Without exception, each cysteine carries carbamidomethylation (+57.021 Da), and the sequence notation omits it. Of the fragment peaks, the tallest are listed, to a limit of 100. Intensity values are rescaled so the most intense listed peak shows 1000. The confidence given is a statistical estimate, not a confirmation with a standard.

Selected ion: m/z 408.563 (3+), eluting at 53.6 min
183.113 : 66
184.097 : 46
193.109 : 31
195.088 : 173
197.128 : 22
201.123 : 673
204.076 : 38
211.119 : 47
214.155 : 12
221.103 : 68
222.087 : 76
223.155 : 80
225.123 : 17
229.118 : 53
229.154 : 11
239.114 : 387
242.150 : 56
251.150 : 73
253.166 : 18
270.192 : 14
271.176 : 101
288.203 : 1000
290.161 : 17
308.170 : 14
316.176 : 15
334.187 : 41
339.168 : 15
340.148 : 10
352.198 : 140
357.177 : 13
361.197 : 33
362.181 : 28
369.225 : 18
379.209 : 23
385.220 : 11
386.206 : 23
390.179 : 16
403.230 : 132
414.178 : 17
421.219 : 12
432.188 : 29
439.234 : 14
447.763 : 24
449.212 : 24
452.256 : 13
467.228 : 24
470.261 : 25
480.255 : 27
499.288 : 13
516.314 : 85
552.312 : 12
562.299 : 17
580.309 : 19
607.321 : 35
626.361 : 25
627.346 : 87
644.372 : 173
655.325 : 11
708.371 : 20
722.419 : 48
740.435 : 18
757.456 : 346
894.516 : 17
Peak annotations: y2 = 288.20 | y3 = 403.23 | y4 = 516.31 | y5 = 644.37 | y6 = 757.46 | y7 = 894.52 | y7(2+) = 447.76 | b2 = 229.12 | b4 = 467.23 | b5 = 580.31 | b6 = 708.37 | y2-H2O = 270.19 | y2-NH3 = 271.18 | y3-H2O = 385.22 | y3-NH3 = 386.21 | y4-NH3 = 499.29 | y5-H2O = 626.36 | y5-NH3 = 627.35 | y6-NH3 = 740.44 | b4-H2O = 449.21 | b5-H2O = 562.30 | a2 = 201.12 | a5 = 552.31 | internal TH-CO = 211.12 | internal LQ-CO = 214.16 | internal TH-H2O = 221.10 | internal HL-CO = 223.16 | internal TH = 239.11 | internal LQ = 242.15 | internal HL = 251.15 | internal LTH-H2O = 334.19 | internal LTH = 352.20 | internal QLD = 357.18 | internal HLQ = 379.21 | internal LQLD = 470.26 | internal THLQ = 480.26
Interpretation: DLTHLQLDLR
Certainty: 99%
Other possibilities: none close
PTMs: none | Calculated monoisotopic mass: 1222.6670 Da | Explained intensity: 82% | Source protein: Putative 60S ribosomal protein L9 (LMXM_21_1050, E9AV89) | Precursor neutral mass: 1222.667 Da

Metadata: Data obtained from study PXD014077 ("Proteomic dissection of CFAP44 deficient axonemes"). Source species: Leishmania mexicana MHOM/GT/2001/U1103. Sample details: strain: MHOM/GT/2001/U1103 Cas9 T7; material: flagellar skeletons (axonemes) of promastigotes; genotype: parental (Cas9 T7); extract: detergent- and salt-insoluble flagellar skeleton fraction. The peptides result from digestion with trypsin. Data were collected with HCD fragmentation on Q Exactive.